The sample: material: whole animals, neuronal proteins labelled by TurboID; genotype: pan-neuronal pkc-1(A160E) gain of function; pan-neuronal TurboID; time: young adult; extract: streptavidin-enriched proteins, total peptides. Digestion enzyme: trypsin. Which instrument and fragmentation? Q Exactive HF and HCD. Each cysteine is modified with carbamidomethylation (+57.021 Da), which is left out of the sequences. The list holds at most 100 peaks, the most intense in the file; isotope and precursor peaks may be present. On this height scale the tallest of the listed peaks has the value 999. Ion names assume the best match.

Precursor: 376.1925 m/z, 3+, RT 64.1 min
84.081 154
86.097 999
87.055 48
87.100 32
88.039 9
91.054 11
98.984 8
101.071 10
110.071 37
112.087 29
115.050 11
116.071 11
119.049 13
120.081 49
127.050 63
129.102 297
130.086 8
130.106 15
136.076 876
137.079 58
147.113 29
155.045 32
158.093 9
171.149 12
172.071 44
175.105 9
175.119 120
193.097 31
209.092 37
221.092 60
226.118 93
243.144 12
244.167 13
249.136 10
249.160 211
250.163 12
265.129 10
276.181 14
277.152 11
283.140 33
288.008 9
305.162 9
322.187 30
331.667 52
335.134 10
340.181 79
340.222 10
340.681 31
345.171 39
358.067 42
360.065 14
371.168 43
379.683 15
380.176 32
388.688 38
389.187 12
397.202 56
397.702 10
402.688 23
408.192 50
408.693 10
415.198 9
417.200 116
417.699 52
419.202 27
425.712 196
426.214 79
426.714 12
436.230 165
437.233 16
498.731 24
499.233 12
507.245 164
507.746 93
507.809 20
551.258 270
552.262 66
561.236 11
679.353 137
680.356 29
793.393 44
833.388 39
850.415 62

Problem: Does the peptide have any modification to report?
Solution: No modification to report.

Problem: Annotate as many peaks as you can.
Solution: y1 +R 175.119 | y2 +F 322.187 | y3 +N 436.230 | y4 +D 551.258 | y5 +K 679.353 | y5++ 340.181 | y6 +N 793.393 | y6++ 397.202 | y7 +G 850.415 | y7++ 425.712 | y8++ +Y 507.245 | b2 +LY 277.152 | y1-NH3 158.093 | y2-NH3 305.162 | y3-NH3 419.202 | y5-NH3++ 331.667 | y6-NH3++ 388.688 | y7-NH3 833.388 | y7-NH3++ 417.200 | y8-NH3++ 498.731 | a2 249.160 | internal GN 172.071 | internal YG-CO 193.097 | internal YG 221.092 | internal NK 243.144 | internal YGN 335.134 | Imm-K-NH3 84.081 | Imm-L/I 86.097 | Imm-N 87.055 | Imm-D 88.039 | Imm-R-NH3 112.087 | Imm-F 120.081 | Imm-Y 136.076 | Imm-L/I iso1 87.100 | Imm-Y iso1 137.079 | a2 iso1 250.163 | y5++ iso1 340.681 | y6-NH3++ iso1 389.187 | y6++ iso1 397.702 | y7-NH3++ iso1 417.699 | y7++ iso1 426.214 | y7++ iso2 426.714 | y3 iso1 437.233 | y8-NH3++ iso1 499.233 | y8++ iso1 507.746 | y4 iso1 552.262 | y5 iso1 680.356

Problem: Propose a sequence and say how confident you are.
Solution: LYGNKDNFR
P(correct): 0.99
Not ruled out: none

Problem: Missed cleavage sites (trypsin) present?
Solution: 1 altogether: after K5.

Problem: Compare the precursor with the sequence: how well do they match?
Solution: Computed m/z 376.1928, giving -0.9 ppm error.